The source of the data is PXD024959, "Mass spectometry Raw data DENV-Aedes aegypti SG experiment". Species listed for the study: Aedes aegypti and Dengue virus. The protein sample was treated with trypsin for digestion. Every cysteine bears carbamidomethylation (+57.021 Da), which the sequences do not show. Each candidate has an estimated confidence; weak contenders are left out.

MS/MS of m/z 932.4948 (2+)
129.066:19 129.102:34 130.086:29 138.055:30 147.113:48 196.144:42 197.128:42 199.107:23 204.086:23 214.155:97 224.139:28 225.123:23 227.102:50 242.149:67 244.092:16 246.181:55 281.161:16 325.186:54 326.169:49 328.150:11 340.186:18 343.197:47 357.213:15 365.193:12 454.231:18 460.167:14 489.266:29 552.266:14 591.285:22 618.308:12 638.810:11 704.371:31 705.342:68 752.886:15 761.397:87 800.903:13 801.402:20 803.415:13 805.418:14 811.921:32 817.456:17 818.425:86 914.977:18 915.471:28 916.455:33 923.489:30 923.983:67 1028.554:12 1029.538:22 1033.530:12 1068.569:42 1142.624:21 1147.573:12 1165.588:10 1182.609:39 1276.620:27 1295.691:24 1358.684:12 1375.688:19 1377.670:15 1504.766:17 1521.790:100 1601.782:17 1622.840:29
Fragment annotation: y1 = 147.11 | y2 = 246.18 | y4 = 489.27 | y5 = 618.31 | y6 = 705.34 | y7 = 818.43 | y9 = 1068.57 | y10 = 1182.61 | y11 = 1295.69 | y13 = 1521.79 | y13(2+) = 761.40 | y14 = 1622.84 | y14(2+) = 811.92 | b2 = 242.15 | b3 = 343.20 | y1-H2O = 129.10 | y1-NH3 = 130.09 | y3-H2O = 357.21 | y7-NH3 = 801.40 | y10-NH3 = 1165.59 | y13-NH3 = 1504.77 | y13-NH3(2+) = 752.89 | y14-NH3(2+) = 803.42 | b2-H2O = 224.14 | b2-NH3 = 225.12 | b3-H2O = 325.19 | b3-NH3 = 326.17 | b5-NH3 = 552.27 | b8-H2O = 915.47 | b8-NH3 = 916.46 | b9-H2O = 1028.55 | b9-NH3 = 1029.54 | b10-NH3 = 1142.62 | b12-NH3 = 1358.68 | b14-NH3 = 1601.78 | b14-H2O(2+) = 800.90 | a2 = 214.16 | precursor-H2O(2+) = 923.49 | precursor-NH3(2+) = 923.98 | int(TP) = 199.11 | int(PE) = 227.10 | int(EN) = 244.09 | int(TPE) = 328.15 | int(PEL) = 340.19 | int(LNH) = 365.19 | int(PELN) = 454.23 | int(SENE) = 460.17 | int(PELNH) = 591.29 | int(PELNHI) = 704.37
Proposed peptide: QITPELNHILSENEVK
Reliability: 99%
Close rivals: none
Modifications: none | Molecular formula: C81H134N22O28 | Precursor error: +0.7 ppm | Explained intensity: 84% | Backbone bonds with an ion: 11 of 15 | Measured neutral mass: 1862.975 Da | Order taken from the database: Q1-I2, P4-E5, H8-I9, N13-E14